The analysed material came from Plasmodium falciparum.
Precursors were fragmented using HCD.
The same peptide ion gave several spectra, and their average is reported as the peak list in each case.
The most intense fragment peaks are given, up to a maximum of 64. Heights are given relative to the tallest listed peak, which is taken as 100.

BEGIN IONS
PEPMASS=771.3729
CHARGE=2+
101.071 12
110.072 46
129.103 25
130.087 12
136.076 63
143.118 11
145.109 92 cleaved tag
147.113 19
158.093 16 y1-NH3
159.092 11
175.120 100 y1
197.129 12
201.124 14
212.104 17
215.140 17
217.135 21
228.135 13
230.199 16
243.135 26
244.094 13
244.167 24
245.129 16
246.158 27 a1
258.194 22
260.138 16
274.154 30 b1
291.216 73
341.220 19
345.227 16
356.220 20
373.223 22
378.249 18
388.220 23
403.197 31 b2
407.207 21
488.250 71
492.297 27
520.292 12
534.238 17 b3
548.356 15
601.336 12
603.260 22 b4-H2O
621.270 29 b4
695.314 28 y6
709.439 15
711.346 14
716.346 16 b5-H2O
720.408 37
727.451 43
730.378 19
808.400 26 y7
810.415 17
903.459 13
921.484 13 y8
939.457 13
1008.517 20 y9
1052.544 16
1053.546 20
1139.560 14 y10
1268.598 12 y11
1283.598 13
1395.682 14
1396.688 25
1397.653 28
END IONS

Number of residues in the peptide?
Its length is 12 residues.

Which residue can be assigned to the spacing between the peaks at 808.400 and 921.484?
Taking the difference yields 113.084, in agreement with leucine or isoleucine (L/I), residue mass 113.084.

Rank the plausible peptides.
[+144.1021]-EEMSILGFNSDR - secure

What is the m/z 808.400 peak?
The signal at m/z 808.400 is annotated y7: the last 7 residues (LGFNSDR), charge 1+.